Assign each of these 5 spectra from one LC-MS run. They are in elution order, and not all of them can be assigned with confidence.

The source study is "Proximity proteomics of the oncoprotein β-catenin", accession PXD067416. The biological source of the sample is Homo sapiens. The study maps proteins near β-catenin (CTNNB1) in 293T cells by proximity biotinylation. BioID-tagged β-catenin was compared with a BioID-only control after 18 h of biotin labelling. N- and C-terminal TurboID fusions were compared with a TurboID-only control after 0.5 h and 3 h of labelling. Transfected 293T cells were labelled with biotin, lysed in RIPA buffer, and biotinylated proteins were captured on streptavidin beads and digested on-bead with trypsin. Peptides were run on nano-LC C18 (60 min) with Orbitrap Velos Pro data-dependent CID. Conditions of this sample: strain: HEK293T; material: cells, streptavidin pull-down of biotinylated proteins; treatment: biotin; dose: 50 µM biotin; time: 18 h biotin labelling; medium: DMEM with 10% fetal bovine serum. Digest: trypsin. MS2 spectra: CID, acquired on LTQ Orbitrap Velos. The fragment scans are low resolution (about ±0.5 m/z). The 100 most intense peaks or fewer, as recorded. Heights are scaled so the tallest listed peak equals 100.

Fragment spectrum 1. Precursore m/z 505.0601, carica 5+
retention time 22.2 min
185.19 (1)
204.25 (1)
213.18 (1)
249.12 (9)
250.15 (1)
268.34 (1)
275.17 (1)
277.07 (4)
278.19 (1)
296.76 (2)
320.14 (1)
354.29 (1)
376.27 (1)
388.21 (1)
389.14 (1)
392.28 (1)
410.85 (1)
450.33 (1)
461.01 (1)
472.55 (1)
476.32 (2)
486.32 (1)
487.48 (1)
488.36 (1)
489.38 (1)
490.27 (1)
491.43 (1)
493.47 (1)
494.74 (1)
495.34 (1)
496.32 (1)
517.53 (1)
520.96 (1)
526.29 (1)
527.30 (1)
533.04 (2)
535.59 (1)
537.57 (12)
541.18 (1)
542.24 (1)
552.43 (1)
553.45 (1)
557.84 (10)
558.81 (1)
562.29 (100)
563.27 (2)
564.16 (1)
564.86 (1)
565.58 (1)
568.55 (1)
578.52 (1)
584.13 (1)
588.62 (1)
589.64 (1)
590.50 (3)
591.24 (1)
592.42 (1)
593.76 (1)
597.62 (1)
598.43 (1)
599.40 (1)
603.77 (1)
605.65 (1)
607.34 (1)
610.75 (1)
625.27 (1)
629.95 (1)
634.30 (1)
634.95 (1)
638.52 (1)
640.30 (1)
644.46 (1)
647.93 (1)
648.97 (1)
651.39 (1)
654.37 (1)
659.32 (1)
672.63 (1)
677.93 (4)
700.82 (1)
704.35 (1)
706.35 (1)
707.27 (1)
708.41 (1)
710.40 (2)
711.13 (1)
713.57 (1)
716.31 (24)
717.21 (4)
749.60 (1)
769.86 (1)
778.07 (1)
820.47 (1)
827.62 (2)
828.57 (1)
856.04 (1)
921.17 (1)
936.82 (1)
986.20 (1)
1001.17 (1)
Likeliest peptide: YIVN(deam)GSHEANKLQDMLDGFIKK
Probability: 45%
Runners-up: YIVNGSHEAN(deam)KLQDMLDGFIKK (confidence 10%)
What each peak is for the first candidate: 249.12 is a2, 277.07 is b2, 562.29 is b15-H2O+++ or b15-NH3+++, 677.93 is y18+++, 716.31 is y19+++

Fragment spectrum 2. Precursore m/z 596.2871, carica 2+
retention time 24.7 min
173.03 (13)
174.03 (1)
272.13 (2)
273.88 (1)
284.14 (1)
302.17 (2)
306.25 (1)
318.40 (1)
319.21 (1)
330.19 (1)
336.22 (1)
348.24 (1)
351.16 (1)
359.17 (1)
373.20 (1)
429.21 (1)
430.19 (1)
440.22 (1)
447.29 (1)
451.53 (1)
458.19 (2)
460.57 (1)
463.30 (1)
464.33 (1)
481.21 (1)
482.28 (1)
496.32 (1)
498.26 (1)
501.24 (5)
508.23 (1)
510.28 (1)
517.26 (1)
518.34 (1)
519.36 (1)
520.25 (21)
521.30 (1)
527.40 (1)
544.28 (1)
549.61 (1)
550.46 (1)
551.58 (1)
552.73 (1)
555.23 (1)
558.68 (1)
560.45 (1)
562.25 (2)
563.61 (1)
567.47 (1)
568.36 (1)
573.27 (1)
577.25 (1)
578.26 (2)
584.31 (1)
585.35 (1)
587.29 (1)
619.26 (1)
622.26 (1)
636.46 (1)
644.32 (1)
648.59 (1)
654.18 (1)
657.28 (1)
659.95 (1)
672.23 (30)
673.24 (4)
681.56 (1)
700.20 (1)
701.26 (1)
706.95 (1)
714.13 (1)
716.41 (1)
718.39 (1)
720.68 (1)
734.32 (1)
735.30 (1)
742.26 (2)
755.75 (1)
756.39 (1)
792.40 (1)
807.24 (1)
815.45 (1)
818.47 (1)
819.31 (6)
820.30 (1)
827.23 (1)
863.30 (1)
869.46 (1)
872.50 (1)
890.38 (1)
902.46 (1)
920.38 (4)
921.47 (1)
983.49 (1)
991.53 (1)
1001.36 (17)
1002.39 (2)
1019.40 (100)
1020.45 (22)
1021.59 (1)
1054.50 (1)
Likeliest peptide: DWGVDVFTVPG
Probability: 99%
Precursor mass error: -1.0 ppm; Order not shown by the fragments: D1-V4, D5-V6, P10-G11
What each peak is: 173.03 is y2, 458.19 is b4, 520.25 is y5, 521.30 is y5 isotope, 672.23 is b6, 673.24 is b6 isotope, 819.31 is b7, 820.30 is b7 isotope, 920.38 is b8, 921.47 is b8 isotope, 1001.36 is b9-H2O, 1019.40 is b9, 1020.45 is b9 isotope

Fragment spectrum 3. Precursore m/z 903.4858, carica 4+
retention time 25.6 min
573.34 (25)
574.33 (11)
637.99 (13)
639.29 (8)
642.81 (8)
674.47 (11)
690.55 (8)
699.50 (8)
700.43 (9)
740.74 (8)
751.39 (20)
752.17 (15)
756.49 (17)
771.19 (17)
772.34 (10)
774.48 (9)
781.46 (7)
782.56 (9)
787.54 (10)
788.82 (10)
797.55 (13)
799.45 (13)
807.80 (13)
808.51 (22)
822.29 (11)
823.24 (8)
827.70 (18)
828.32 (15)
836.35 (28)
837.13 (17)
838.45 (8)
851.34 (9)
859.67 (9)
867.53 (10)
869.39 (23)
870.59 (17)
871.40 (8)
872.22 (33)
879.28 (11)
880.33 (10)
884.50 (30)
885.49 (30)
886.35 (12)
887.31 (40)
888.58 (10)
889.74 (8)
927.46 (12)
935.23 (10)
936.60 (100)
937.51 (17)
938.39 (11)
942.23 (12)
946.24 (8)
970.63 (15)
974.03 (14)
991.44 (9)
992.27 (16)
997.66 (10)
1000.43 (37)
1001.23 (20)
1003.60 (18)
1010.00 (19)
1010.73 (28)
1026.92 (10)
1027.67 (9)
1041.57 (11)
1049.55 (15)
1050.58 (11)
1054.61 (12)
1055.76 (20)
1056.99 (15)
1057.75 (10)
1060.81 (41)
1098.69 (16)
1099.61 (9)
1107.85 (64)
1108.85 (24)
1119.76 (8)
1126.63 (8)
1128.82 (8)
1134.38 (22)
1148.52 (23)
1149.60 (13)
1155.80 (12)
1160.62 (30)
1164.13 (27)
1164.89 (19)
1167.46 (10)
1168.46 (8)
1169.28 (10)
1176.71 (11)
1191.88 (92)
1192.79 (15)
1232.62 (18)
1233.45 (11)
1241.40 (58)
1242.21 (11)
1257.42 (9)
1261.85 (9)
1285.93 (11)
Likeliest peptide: RVEESVVNQGWITLQEAGINLDRN(deam)TLAAMLIR
Probability: 90%
Runners-up: RVEESVVNQGWITLQEAGIN(deam)LDRNTLAAMLIR (confidence 5%)
Precursor mass error: +5.6 ppm; Order not shown by the fragments: R1-V6, N8-Q9, T13-L14, G18-I19, N20-L21, D22-R23, A27-R32
What each peak is for the first candidate: 642.81 is b11++, 674.47 is y6, 700.43 is b6, 781.46 is b7-H2O, 787.54 is y7, 799.45 is b7, 872.22 is y16++, 888.58 is y8, 935.23 is b16++, 936.60 is y17++, 970.63 is b17++, 1000.43 is y18++, 1003.60 is y9, 1041.57 is b9, 1055.76 is b19++, 1098.69 is b10 or y20-H2O++, 1107.85 is y20++, 1164.13 is y21++, 1169.28 is b21++, 1257.42 is y22++, 1285.93 is y23++

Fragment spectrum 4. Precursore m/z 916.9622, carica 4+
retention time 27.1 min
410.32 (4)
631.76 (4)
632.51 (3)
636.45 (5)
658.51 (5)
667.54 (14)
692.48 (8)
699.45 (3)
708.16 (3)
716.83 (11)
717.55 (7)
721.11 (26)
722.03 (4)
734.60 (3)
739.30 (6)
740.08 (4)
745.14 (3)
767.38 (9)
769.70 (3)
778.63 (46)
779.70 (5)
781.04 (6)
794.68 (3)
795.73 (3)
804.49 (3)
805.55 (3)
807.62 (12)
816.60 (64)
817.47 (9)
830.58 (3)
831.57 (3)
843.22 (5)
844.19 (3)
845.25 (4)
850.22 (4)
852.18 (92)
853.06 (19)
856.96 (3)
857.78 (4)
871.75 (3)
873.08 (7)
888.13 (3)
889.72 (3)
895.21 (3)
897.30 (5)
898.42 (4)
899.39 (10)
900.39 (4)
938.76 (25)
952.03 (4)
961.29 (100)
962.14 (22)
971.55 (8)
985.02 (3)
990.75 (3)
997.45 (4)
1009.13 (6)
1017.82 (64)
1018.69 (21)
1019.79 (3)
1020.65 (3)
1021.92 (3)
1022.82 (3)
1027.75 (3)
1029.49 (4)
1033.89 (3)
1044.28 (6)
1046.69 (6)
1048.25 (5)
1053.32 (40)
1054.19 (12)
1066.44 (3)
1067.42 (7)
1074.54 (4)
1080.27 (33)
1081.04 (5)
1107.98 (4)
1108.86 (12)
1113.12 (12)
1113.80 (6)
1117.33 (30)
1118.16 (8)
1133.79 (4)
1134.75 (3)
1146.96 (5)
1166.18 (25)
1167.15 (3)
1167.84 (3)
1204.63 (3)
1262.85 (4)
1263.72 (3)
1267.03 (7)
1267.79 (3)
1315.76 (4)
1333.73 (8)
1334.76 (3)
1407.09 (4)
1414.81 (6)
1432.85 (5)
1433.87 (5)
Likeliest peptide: GIGTVTFEQSIEAVQAISMFN(deam)GQLLFDRPMHVK
Probability: 90%
Precursor mass error: -6.3 ppm; Order not shown by the fragments: G1-V5, T6-E8, Q9-A13, S18-M19, G22-L25, F26-D27, R28-K33
What each peak is: 667.54 is b13++, 716.83 is b14++, 721.11 is y12++, 767.38 is y6, 778.63 is y13++, 805.55 is b8, 807.62 is b16-H2O++, 816.60 is b16++, 852.18 is y14++, 961.29 is y16++, 1017.82 is y17++, 1029.49 is y8, 1053.32 is y18++, 1080.27 is y28+++, 1113.12 is b21++ or y29+++, 1117.33 is y19++, 1333.73 is b13, 1334.76 is b13 isotope, 1432.85 is b14, 1433.87 is b14 isotope

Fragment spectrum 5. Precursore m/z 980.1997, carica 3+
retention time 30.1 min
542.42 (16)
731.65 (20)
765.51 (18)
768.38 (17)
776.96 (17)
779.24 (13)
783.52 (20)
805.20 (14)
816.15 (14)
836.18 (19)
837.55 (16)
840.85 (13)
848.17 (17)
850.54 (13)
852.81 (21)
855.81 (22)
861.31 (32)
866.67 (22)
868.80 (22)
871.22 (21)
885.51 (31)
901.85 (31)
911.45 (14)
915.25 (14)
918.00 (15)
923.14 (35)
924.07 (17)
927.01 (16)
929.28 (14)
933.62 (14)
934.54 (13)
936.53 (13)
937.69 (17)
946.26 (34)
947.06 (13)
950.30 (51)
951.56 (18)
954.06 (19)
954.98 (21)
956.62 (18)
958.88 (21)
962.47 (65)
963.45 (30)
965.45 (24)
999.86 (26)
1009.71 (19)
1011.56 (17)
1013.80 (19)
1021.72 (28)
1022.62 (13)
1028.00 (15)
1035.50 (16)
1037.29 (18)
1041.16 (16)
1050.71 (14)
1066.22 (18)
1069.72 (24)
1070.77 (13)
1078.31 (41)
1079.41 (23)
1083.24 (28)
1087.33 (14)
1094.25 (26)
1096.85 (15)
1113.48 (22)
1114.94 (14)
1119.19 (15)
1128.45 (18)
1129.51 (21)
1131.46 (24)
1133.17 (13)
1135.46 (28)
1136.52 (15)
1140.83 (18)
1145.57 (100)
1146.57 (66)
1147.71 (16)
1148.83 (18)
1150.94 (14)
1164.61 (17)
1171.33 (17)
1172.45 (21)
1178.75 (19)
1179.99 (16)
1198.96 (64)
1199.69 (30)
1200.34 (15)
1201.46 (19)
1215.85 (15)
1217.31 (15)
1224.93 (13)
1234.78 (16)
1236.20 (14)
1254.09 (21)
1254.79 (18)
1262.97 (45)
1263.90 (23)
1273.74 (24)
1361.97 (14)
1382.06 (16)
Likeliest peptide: GIDKQGALLLEQDGIIKPWMGGEISLR isolated at M+1
Probability: 60%
Runners-up: GIDKQGALLLEQ(deam)DGIIKPWMGGEISLR (confidence 25%)
What each peak is for the first candidate: 542.42 is b5, 779.24 is y14++, 783.52 is b8, 923.14 is y25+++, 1009.71 is b10, 1021.72 is y18++, 1078.31 is y19++, 1145.57 is y10, 1146.57 is y10 isotope, 1198.96 is y22++, 1262.97 is y23++, 1273.74 is y11